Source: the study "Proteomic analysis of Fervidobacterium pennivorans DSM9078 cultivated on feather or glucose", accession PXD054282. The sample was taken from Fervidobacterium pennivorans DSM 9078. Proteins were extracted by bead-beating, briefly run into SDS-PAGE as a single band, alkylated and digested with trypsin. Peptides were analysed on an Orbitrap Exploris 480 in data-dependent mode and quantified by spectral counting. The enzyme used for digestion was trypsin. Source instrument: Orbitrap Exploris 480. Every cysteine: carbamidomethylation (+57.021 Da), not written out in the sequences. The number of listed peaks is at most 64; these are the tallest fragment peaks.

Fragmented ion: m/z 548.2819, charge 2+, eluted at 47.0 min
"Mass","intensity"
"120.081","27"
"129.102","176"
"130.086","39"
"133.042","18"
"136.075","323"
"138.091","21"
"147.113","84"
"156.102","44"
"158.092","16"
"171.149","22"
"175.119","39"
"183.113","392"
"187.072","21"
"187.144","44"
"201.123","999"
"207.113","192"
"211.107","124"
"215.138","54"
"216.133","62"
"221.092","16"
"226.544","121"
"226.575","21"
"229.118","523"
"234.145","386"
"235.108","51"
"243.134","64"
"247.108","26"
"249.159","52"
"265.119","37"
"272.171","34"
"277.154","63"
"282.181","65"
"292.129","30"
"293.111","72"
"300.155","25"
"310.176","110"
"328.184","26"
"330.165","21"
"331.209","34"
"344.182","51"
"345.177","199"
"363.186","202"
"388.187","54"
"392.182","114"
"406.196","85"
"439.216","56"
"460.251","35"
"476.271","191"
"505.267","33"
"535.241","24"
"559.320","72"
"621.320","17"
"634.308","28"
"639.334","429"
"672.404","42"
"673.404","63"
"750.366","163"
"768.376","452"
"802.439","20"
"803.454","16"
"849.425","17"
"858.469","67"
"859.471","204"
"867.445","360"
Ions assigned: 147.113 -> y1, 234.145 -> y2, 363.186 -> y3, 476.271 -> y4, 639.334 -> y5, 768.376 -> y6, 867.445 -> y7, 229.118 -> b2, 328.184 -> b3, 129.102 -> y1-H2O, 130.086 -> y1-NH3, 216.133 -> y2-H2O, 345.177 -> y3-H2O, 621.320 -> y5-H2O, 750.366 -> y6-H2O, 211.107 -> b2-H2O, 310.176 -> b3-H2O, 439.216 -> b4-H2O, 201.123 -> a2, 215.138 -> internal LE-CO, 243.134 -> internal LE, 249.159 -> internal YL-CO, 265.119 -> internal EY-CO, 277.154 -> internal YL, 293.111 -> internal EY, 330.165 -> internal LES, 388.187 -> internal EYL-H2O, 392.182 -> internal VEY, 406.196 -> internal EYL, 505.267 -> internal VEYL, 535.241 -> internal EYLE, 136.075 -> immonium Y
Match: EVVEYLESK [0.99]
Mods: none
Formula: C49H78N10O18
Matched intensity: 75%
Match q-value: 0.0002
Source protein: Ribosome-binding factor A (rbfA, H9UA09)
Residues: 66-74
Observed mass: 1094.549 Da
Order not shown by the fragments: E1-V2